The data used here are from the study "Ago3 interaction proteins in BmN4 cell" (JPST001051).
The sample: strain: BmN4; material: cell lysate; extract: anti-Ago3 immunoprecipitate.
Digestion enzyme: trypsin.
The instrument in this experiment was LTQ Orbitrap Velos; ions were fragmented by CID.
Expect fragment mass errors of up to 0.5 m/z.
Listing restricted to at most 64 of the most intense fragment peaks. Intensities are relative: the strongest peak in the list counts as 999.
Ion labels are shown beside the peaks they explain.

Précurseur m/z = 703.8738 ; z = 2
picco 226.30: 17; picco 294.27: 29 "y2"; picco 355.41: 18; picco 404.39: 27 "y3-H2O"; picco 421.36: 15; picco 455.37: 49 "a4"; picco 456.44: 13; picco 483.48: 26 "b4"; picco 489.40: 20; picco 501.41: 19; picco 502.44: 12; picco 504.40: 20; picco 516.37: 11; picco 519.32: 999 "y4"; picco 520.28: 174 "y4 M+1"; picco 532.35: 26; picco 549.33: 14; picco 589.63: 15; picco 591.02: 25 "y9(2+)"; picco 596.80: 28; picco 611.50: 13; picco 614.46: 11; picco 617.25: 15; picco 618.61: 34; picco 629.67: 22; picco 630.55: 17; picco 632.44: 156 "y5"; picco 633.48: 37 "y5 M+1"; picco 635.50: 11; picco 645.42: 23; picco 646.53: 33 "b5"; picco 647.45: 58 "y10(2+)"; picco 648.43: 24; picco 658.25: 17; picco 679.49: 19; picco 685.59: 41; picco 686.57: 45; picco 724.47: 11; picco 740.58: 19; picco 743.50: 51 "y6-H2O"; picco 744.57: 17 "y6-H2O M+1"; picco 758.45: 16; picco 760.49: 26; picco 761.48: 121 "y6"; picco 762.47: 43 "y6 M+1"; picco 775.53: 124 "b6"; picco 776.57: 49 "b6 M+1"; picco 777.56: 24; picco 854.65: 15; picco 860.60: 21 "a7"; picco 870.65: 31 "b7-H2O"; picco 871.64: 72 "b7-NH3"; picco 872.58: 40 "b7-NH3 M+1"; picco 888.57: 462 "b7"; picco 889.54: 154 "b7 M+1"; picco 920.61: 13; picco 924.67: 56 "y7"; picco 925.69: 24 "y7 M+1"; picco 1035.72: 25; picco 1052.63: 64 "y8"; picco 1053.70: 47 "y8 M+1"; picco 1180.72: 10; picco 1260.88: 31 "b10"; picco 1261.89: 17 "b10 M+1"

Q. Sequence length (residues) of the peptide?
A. 11 residues long.

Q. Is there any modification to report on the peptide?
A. Yep: oxidation on M10.

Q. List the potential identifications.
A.
- LLQQYEIPQM[+15.9949]K (prob. 99%)

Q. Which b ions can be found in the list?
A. b4, b5, b6, b7 and b10.

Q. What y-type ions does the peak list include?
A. y2, y4, y5, y6, y7, y8, y9 and y10.

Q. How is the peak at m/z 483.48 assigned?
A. It is b4 at m/z 483.48: the first 4 residues (LLQQ), charge 1+.

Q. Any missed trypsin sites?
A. The peptide contains none.